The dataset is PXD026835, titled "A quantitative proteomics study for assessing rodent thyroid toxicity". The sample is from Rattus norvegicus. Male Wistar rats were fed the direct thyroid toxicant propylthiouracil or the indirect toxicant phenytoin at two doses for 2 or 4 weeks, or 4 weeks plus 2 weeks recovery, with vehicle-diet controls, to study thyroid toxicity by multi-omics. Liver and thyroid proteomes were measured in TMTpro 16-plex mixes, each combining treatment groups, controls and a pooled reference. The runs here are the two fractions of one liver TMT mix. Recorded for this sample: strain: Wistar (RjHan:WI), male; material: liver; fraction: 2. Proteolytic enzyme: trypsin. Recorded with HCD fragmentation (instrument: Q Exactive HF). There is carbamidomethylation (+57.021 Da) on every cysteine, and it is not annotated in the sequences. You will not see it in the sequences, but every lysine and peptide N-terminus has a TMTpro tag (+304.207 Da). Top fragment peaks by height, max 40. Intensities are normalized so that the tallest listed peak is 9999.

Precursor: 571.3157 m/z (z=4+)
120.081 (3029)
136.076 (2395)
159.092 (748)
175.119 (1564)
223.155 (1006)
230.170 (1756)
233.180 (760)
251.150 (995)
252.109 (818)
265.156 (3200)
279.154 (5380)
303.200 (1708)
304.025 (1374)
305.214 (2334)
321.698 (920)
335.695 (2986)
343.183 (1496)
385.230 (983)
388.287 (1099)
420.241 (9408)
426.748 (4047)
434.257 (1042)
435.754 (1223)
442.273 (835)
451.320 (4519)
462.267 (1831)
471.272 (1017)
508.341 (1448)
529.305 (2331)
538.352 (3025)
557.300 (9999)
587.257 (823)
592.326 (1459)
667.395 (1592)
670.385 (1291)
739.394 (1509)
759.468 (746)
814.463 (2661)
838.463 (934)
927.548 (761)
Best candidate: DHLVTAYNHLFESK
How sure: 99%
Alternatives: none in contention
Precursor error: -0.7 ppm
Cleavages seen: 11 of 13
Protein match: peptidylprolyl isomerase (Fkbp3, A0A8I6AGJ8)
Protein positions: 57-70
Precursor neutral mass: 2281.234 Da
Matched peaks: imm. F = 120.081, imm. Y = 136.076, HL-CO internal = 223.155, HL internal = 251.150, NH internal = 252.109, b2^2+ = 279.154, tag ion = 305.214, b3^2+ = 335.695, b4^2+ = 385.230, b1 = 420.241, b5-H2O^2+ = 426.748, b5^2+ = 435.754, y1 = 451.320, b6-H2O^2+ = 462.267, b6^2+ = 471.272, a2 = 529.305, y2 = 538.352, b2 = 557.300, y3 = 667.395, b3 = 670.385, y4 = 814.463, y5 = 927.548